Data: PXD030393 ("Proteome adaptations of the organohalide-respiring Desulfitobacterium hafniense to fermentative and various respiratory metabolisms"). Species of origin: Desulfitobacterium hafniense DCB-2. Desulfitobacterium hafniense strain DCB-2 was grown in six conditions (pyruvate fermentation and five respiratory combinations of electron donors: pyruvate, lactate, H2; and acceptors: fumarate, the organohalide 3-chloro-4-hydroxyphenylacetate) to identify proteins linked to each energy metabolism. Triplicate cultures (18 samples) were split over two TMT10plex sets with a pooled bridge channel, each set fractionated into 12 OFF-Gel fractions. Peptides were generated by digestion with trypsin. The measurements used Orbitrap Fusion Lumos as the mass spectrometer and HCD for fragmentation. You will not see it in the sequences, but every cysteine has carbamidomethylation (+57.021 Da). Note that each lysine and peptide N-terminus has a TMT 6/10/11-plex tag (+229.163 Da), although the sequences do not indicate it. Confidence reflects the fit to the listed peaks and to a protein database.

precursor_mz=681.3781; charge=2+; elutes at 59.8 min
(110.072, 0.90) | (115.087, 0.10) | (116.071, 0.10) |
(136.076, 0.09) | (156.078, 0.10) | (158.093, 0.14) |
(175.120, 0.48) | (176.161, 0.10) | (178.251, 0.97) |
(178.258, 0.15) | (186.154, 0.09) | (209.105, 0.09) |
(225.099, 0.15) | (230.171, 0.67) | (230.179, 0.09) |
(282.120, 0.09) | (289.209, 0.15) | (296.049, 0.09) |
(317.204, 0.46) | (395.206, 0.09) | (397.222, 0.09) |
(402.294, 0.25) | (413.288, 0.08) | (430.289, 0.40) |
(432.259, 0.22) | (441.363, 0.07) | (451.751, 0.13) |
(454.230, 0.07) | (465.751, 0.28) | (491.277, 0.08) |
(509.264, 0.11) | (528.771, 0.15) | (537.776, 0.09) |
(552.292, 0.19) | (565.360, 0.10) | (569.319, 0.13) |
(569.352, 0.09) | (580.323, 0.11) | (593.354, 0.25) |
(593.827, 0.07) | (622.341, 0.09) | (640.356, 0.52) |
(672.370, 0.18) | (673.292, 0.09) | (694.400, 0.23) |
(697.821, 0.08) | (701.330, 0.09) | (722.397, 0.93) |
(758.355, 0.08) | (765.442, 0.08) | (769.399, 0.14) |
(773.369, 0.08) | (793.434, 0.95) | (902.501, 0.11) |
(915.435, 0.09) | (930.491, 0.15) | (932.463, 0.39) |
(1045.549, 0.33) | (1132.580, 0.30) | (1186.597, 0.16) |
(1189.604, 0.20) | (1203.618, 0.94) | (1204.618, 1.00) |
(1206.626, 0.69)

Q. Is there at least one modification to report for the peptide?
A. No, there is none to report.

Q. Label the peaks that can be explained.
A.
mz,ion
175.120,y1
432.259,y4
569.319,y5
640.356,y6
769.399,y7
932.463,y8
1045.549,y9
317.204,b1
430.289,b2
593.354,b3
722.397,b4
793.434,b5
930.491,b6
465.751,b6 2+
509.264,b7 2+
537.776,b8 2+
158.093,y1-NH3
552.292,y5-NH3
622.341,y6-H2O
915.435,y8-NH3
528.771,b8-H2O 2+
289.209,a1
402.294,a2
565.360,a3
694.400,a4
765.442,a5
902.501,a6
672.370,precursor-H2O 2+
209.105,internal AH
225.099,internal HS
282.120,internal HSG
395.206,internal HSGL
110.072,H immonium
136.076,Y immonium
230.171,whole tag

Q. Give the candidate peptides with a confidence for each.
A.
#1 SLYEAHSGLR, secure

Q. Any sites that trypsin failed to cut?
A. Zero missed sites.